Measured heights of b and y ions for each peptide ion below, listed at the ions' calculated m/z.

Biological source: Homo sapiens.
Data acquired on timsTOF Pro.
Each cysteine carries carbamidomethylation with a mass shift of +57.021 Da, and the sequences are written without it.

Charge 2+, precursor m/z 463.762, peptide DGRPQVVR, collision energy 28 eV
<pre>
(598.367, 999) <y5>;
(554.268, 930) <b5>;
(653.337, 872) <b6>;
(329.157, 544) <b3>;
(501.314, 338) <y4>;
(752.405, 270) <b7>
</pre>

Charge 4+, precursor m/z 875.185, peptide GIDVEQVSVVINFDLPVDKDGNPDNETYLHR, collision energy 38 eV
<pre>
(572.773, 999) <y9^2+>;
(1335.661, 894) <y23^2+>;
(991.982, 776) <y17^2+>;
(1180.051, 749) <y20^2+>;
(1120.576, 743) <b21^2+>;
(629.794, 730) <y10^2+>;
(1379.178, 730) <y24^2+>;
(1034.552, 703) <b19^2+>;
(514.251, 677) <b5>;
(935.440, 677) <y16^2+>;
(286.140, 670) <b3>;
(425.262, 651) <y3>;
(927.478, 651) <b9>;
(1049.495, 598) <y18^2+>;
(741.378, 565) <b7>;
(1226.124, 473) <b23^2+>;
(385.208, 440) <b4>;
(1123.030, 388) <y19^2+>;
(818.416, 368) <y6>;
(1286.127, 368) <y22^2+>;
(642.309, 361) <b6>;
(689.373, 361) <y5>;
(1026.547, 361) <b10>;
(828.410, 329) <b8>;
(1430.630, 302) <y12>;
(1144.538, 243) <y9>;
(932.458, 191) <y7>;
(1236.593, 158) <y21^2+>;
(1315.603, 158) <y11>
</pre>

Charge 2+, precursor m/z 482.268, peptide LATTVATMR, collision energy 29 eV
<pre>
(478.244, 999) <y4>;
(577.313, 808) <y5>;
(678.360, 625) <y6>;
(779.408, 556) <y7>;
(850.445, 551) <y8>;
(407.207, 388) <y3>
</pre>

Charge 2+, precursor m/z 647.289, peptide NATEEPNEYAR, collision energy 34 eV
<pre>
(1007.443, 999) <y8>;
(749.358, 856) <y6>;
(416.178, 698) <b4>;
(538.262, 611) <y4>;
(652.305, 611) <y5>;
(1108.491, 547) <y9>;
(409.219, 539) <y3>;
(878.400, 539) <y7>;
(246.156, 420) <y2>
</pre>

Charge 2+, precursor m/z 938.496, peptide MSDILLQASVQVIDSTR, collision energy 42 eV
<pre>
(447.191, 999) <b4>;
(801.417, 887) <b7>;
(1004.537, 878) <y9>;
(560.275, 859) <b5>;
(818.437, 840) <y7>;
(1316.717, 831) <y12>;
(673.359, 794) <b6>;
(334.107, 654) <b3>;
(1203.633, 551) <y11>;
(872.455, 541) <b8>;
(1075.574, 476) <y10>;
(690.378, 439) <y6>;
(591.310, 392) <y5>;
(478.226, 327) <y4>
</pre>

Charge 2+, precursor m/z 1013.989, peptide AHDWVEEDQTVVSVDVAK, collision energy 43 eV
<pre>
(917.530, 999) <y9>;
(324.130, 792) <b3>;
(1289.658, 770) <y12>;
(510.210, 614) <b4>;
(738.321, 533) <b6>;
(609.278, 525) <b5>;
(867.363, 525) <b7>;
(717.414, 518) <y7>;
(432.245, 355) <y4>;
(1110.449, 170) <b9>
</pre>

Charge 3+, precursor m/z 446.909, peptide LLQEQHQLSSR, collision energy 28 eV
<pre>
(364.196, 999) <y6^2+>;
(262.151, 882) <y2>;
(556.776, 792) <y9^2+>;
(462.267, 785) <y4>;
(375.201, 730) <b6^2+>;
(984.486, 593) <y8>;
(749.394, 579) <b6>;
(855.443, 503) <y7>;
(613.318, 496) <y10^2+>;
(349.183, 441) <y3>;
(727.385, 413) <y6>;
(590.326, 338) <y5>
</pre>

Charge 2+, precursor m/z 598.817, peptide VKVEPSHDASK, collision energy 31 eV
<pre>
(741.353, 999) <y7>;
(969.464, 684) <y9>;
(870.395, 539) <y8>;
(1050.521, 534) <b10>;
(456.282, 513) <b4>;
(892.452, 475) <b8>;
(777.425, 460) <b7>;
(963.489, 379) <b9>;
(644.300, 358) <y6>;
(420.209, 337) <y4>;
(327.239, 299) <b3>;
(557.268, 187) <y5>
</pre>

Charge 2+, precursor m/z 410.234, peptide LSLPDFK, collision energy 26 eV
<pre>
(506.261, 999) <y4>;
(409.208, 649) <y3>;
(619.345, 609) <y5>;
(706.377, 402) <y6>;
(294.181, 339) <y2>
</pre>

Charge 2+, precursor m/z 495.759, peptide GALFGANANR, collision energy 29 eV
<pre>
(602.300, 999) <y6>;
(749.369, 583) <y7>;
(545.279, 478) <y5>;
(242.150, 286) <b3>;
(474.242, 194) <y4>
</pre>

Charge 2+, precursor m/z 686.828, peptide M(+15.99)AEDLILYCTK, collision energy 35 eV
<pre>
(684.339, 999) <y5>;
(576.233, 764) <b5>;
(571.254, 685) <y4>;
(797.423, 640) <y6>;
(1154.576, 607) <y9>;
(910.507, 561) <y7>;
(1225.613, 503) <y10>;
(689.317, 483) <b6>;
(1025.534, 464) <y8>;
(463.149, 431) <b4>;
(348.122, 424) <b3>;
(1125.495, 405) <b9>;
(408.191, 366) <y3>;
(965.465, 215) <b8>
</pre>

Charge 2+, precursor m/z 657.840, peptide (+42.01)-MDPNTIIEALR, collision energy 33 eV
<pre>
(601.367, 999) <y5>;
(359.240, 645) <y3>;
(714.451, 609) <y6>;
(1026.594, 376) <y9>;
(815.499, 191) <y7>
</pre>

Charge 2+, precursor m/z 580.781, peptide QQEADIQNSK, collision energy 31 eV
<pre>
(704.357, 999) <y6>;
(476.246, 768) <y4>;
(775.394, 606) <y7>;
(1032.496, 554) <y9>;
(589.330, 502) <y5>;
(927.417, 485) <b8>;
(904.437, 427) <y8>;
(348.188, 341) <y3>
</pre>